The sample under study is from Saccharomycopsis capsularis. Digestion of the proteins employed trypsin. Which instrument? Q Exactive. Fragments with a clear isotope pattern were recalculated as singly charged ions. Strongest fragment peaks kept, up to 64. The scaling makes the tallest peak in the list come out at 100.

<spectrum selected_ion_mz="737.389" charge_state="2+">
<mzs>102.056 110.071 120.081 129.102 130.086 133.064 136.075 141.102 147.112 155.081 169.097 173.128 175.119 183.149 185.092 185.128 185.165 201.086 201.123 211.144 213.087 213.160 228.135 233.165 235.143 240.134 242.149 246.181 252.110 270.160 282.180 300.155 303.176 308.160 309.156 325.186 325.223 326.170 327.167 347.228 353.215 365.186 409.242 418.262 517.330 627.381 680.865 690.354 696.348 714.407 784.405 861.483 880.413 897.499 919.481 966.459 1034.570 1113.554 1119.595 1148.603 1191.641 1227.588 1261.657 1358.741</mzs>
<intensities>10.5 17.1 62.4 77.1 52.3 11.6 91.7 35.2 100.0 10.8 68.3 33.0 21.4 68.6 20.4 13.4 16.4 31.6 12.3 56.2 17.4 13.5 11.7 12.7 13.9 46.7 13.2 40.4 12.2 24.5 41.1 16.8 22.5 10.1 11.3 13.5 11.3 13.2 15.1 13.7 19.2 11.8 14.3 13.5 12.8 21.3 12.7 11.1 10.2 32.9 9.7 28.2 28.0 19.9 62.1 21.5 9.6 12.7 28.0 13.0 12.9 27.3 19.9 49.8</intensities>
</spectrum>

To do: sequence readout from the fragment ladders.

For precursor m/z 737.389 and charge 2+: neutral mass 1472.763 Da.

The y ladder begins at 19.018 (water plus a proton) and is read from the C-terminus:
y1 147.112: +128.094 = K
y2 246.181: +99.069 = V
y3 409.242: +163.061 = Y
y ion 897.499: +488.257 = an unresolved gap
y ion 1034.570: +137.071 = H
y ion 1148.603: +114.033 = N
y ion 1358.741: +210.138 = possibly L/I + P (order not shown)
Step from the final y ion to the whole peptide (MH+): 115.03 = D

b series, N-terminal residue first, counted from a proton (1.007):
b2 213.087: +212.080 = possibly D + P (order not shown)
b3 326.170: +113.083 = L/I
b ion 690.354: +364.184 = an unresolved gap
b ion 966.459: +276.105 = possibly E + F (order not shown)

Between the cleavages of b 213.087 and y 1358.741, by the precursor mass: 97.05 = P
Between the cleavages of b 690.354 and y 897.499, by the precursor mass: 113.08 = L/I
Between the cleavages of b 966.459 and y 409.242, by the precursor mass: 99.08 = V

Partial sequence: DPLNHL<276.105>VYVK. Read L as L or I.

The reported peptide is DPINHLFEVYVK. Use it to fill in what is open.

- FE: calculated 276.111, observed 276.105
Its calculated mass is 1472.766 Da, and the precursor gives 1472.763.

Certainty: confident, 99%
Annotation:
  147.112 y1
  246.181 y2
  409.242 y3
  897.499 y7
  1034.570 y8
  1148.603 y9
  1358.741 y11
  213.087 b2
  326.170 b3
  690.354 b6
  966.459 b8
  129.102 y1-H2O
  130.086 y1-NH3
  308.160 b3-H2O
  185.092 a2
  325.186 PIN internal
  102.056 immonium E
  110.071 immonium H
  120.081 immonium F
  136.075 immonium Y